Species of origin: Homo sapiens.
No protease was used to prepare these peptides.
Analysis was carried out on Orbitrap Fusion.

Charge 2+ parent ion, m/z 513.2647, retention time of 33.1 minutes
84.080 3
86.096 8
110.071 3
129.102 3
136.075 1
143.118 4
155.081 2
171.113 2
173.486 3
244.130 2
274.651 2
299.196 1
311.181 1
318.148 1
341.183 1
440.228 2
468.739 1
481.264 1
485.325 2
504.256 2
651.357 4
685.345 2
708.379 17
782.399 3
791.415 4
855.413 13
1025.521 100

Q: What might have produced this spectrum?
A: GLM(ox)GPRGPPGA
How sure: near certain
Other contenders: none

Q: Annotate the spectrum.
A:
244.130 y3+
341.183 y4+
651.357 y7+
708.379 y8+
855.413 y9+
171.113 b2+
318.148 b3+
685.345 b7+
782.399 b8+
440.228 b9++
468.739 b10++
791.415 y9-CH4SO+
143.118 a2+
481.264 p-CH4SO++
504.256 p-H2O++
1025.521 p+
311.181 int(GPR)
86.096 immonium L/I

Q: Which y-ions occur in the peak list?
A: y3, y4, y7, y8 and y9.

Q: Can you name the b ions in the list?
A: b2, b3, b7, b8, b9 and b10.